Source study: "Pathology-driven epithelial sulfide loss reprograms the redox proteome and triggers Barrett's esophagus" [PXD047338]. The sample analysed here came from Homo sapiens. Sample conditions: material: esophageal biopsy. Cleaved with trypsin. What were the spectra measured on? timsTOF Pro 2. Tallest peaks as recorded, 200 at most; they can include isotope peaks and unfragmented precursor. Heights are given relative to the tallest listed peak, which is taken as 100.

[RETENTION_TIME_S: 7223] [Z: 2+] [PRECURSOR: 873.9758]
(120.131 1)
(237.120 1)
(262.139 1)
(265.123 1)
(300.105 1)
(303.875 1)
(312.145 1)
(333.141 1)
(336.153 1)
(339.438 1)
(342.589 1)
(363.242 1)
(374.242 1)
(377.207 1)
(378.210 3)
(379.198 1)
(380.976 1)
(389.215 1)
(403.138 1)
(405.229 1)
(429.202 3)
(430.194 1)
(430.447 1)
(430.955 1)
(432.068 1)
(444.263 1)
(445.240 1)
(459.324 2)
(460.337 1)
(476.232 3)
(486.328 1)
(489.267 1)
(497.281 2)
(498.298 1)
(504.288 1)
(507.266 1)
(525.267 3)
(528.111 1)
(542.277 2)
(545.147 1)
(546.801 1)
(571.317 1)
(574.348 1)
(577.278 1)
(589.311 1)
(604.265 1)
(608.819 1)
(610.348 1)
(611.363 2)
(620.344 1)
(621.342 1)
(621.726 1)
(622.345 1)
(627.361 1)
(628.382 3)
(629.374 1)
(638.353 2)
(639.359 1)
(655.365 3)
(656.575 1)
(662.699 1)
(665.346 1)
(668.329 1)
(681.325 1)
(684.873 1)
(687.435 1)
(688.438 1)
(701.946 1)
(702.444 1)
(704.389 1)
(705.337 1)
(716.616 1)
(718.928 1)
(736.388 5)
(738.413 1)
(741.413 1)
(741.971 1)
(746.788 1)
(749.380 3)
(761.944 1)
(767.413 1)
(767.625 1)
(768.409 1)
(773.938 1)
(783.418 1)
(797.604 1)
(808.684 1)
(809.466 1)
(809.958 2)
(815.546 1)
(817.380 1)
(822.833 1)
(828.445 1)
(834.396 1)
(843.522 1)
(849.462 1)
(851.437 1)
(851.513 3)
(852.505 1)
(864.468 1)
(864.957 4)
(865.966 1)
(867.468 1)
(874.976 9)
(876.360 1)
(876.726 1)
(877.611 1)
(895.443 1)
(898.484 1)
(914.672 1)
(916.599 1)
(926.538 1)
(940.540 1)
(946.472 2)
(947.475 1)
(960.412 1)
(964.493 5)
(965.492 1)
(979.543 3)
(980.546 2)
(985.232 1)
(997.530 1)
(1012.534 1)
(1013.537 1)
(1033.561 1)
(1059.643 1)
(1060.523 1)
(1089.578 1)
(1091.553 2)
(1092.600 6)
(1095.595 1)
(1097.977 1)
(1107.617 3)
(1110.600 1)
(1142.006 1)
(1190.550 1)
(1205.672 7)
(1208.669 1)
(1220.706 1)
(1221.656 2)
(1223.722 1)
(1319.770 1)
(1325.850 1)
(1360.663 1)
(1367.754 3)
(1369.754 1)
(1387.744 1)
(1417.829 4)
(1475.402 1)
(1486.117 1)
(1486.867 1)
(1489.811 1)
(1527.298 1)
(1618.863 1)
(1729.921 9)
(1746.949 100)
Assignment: EAEVLLKDLFLDVDK (99%)
Mods: none; Molecular formula: C80H131N17O26; Intensity explained: 57%; Bond coverage: 12 of 14; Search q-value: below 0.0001; Order taken from the database: D12-V13, D14-K15
Assignments: 262.139 is y2, 476.232 is y4, 589.311 is y5, 736.388 is y6, 849.462 is y7, 964.493 is y8, 1092.600 is y9, 546.801 is y9^2, 1205.672 is y10, 1417.829 is y12, 773.938 is y13^2, 809.466 is y14^2, 429.202 is b4, 542.277 is b5, 655.365 is b6, 898.484 is b8, 571.317 is y5-H2O, 946.472 is y8-H2O, 497.281 is b9-H2O^2, 627.361 is b11-H2O^2, 684.873 is b12-H2O^2, 864.957 is precursor-H2O^2, 1746.949 is precursor, 374.242 is int. LFL, 489.267 is int. DLFL, 947.475 is y8-H2O+i, 965.492 is y8+i